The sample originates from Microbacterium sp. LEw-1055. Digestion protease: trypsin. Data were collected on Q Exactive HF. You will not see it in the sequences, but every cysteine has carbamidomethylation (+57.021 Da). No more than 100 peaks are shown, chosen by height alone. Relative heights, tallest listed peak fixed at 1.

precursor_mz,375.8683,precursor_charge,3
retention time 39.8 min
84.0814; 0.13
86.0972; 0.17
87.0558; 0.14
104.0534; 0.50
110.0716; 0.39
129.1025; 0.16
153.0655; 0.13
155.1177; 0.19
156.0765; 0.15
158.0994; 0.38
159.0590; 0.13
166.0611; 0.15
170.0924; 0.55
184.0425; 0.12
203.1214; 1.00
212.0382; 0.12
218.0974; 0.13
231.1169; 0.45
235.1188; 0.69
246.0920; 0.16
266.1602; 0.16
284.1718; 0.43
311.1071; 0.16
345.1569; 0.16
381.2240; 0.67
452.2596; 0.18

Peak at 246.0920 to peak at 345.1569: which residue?
Observed 99.0649, residue mass 99.0684, matched to valine (V).

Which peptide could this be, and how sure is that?
* NMVMVVAPHK	confident, 99%

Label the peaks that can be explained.
imm(K-NH3) 84.0814 | a1 87.0558 | imm(M) 104.0534 | imm(H) 110.0716 | y1-H2O 129.1025 | a2 218.0974 | b2 246.0920 | y2-H2O 266.1602 | y2 284.1718 | b3 345.1569 | y3 381.2240 | y4 452.2596

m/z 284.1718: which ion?
The peak at m/z 284.1718 comes from y2, that is, the last 2 residues (HK), charge 1+.

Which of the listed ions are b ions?
b2 and b3.

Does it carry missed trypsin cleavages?
No site was missed.